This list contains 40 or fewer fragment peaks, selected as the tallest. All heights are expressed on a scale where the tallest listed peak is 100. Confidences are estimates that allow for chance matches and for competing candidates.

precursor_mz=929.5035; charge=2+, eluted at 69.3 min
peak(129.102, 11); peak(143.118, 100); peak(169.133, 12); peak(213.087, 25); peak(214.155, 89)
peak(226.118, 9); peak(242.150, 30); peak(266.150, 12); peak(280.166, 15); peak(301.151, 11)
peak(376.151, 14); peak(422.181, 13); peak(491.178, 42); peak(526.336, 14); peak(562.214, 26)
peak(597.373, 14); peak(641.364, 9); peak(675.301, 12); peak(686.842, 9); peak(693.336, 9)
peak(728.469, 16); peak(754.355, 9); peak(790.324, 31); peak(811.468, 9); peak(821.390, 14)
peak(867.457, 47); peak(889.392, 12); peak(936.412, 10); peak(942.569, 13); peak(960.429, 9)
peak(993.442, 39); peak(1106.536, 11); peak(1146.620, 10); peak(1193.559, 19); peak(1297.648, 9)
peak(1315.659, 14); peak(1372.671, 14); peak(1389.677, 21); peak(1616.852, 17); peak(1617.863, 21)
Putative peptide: [Carbamidomethyl]-LAPDYDALDVANKIGII
Estimated confidence: 0.35
Other contenders: none close
Fragment annotation:
a1: 143.118
a2: 214.155
b2: 242.150
PDY internal: 376.151
PDYD internal: 491.178
PDYDA internal: 562.214
PDYDAL internal: 675.301
y7: 728.469
y9: 942.569
y15: 1616.852
y15 isotope: 1617.863

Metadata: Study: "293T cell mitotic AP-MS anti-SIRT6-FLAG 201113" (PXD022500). The sample is from Homo sapiens. Sample details: strain: HEK293T; material: cells; treatment: paclitaxel (mitotic arrest); time: mitosis; medium: DMEM with 10% fetal bovine serum; extract: anti-FLAG immunoprecipitation, in-gel digest. Digestion protease: trypsin. MS instrument: Q Exactive HF | fragmentation: HCD.